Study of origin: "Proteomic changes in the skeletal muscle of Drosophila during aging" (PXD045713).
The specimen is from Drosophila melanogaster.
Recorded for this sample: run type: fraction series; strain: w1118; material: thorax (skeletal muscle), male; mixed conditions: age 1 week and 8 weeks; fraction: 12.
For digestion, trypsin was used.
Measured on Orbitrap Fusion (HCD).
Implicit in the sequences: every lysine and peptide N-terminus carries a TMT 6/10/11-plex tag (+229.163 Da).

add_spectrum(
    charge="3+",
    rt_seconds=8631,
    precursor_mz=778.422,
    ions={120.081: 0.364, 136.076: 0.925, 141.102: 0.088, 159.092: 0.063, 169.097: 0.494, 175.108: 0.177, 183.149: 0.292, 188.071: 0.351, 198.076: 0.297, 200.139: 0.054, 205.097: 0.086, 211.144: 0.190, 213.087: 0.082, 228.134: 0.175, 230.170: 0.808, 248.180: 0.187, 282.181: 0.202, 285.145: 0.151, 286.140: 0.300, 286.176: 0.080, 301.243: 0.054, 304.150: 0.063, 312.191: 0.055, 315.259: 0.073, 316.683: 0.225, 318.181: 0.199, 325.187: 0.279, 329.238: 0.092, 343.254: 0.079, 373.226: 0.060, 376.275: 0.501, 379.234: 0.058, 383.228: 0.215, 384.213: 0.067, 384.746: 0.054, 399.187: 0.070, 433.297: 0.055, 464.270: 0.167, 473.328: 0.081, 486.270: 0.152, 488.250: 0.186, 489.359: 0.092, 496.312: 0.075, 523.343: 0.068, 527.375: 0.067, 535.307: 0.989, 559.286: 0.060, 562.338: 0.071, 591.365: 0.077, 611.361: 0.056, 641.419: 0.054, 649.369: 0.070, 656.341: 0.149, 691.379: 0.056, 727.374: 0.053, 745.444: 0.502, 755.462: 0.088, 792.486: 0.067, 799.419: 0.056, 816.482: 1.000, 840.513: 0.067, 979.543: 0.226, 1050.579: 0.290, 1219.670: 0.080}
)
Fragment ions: [(205.097, "y1"), (318.181, "y2"), (486.270, "y4"), (464.270, "b2"), (535.307, "b3"), (745.444, "b5"), (816.482, "b6"), (979.543, "b7"), (1050.579, "b8"), (282.181, "internal APL"), (325.187, "internal PLN"), (379.234, "internal PAPL"), (488.250, "internal PLNY"), (559.286, "internal PLNYA"), (656.341, "internal PAPLNY"), (136.076, "imm. Y"), (159.092, "imm. W"), (230.170, "tag ion")]
Rank 1: YAAPLAYAPAPLNYAAPALW, probability 90%
Modifications: only the fixed ones; Share of listed intensity explained: 51%; Bonds covered: 9 of 19; Stretches of unproven order: Y1-A2, P4-L5, P9-A16, P17-A18